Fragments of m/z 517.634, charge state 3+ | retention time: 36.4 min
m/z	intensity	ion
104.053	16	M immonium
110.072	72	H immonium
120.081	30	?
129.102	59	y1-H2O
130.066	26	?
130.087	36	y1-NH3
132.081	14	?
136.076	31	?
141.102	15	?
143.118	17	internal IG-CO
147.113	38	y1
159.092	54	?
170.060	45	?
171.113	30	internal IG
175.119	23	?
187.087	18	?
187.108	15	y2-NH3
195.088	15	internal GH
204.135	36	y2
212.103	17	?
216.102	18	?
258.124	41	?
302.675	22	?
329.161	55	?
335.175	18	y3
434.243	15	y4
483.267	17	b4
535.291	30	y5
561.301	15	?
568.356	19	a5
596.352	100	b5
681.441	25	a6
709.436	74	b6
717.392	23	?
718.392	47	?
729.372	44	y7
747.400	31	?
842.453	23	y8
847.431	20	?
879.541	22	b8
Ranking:
* QRPTLIIGHTVMGK | very strong, 99%
Calculated mass: 1549.8763 Da; Explained intensity: 57%; Backbone bonds with an ion: 10 of 13; Order taken from the database: Q1-T4

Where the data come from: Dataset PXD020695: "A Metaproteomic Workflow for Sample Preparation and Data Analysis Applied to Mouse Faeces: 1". Conditions of this sample: organism: mouse gut metagenome; material: faeces. Proteins were digested with trypsin. Data were collected with HCD fragmentation on Q Exactive HF.